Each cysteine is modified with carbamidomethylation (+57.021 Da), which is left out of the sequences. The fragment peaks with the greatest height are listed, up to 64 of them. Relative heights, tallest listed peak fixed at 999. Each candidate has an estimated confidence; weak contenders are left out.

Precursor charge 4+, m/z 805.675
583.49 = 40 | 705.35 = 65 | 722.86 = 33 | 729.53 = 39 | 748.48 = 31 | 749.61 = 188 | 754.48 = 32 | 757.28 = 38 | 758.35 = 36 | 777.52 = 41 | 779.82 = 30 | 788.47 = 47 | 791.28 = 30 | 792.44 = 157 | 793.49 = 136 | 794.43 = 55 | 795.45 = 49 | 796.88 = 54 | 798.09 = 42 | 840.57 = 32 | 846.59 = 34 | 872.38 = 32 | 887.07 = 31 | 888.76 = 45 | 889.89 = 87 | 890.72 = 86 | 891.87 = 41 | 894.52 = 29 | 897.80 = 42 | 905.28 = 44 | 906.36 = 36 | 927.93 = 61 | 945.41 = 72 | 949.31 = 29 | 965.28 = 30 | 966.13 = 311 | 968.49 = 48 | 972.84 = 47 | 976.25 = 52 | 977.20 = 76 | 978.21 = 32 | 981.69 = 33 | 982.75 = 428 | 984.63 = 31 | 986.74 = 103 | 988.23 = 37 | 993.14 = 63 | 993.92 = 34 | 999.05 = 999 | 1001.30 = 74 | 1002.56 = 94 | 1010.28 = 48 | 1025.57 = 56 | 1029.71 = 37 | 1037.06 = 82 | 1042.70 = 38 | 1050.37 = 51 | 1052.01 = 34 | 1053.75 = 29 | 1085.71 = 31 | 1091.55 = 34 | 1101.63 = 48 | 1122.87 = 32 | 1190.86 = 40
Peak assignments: y7 = 705.35; y8 +S = 792.44; y9 +I = 905.28; y11 +DA = 1091.55; y24³⁺ = 889.89
Peptide matches:
#1 LIVNLMRPLAYCDAKEIKDAISGVGTDEK (99%)
Mods: only the fixed ones; Formula: C140H235N37O45S2; Matched intensity: 8%; Source protein: Annexin A6 (Anxa6, P14824); Measured neutral mass: 3218.671 Da

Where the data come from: The sample derives from Mus musculus. Sample details: strain: 4T1; material: extracellular vesicles; treatment: vehicle (cremophor); time: 72 h; medium: EV-depleted medium with 5% FBS. Acquired on LTQ Orbitrap Elite. Low-resolution MS/MS; allow 0.5 m/z on fragment masses.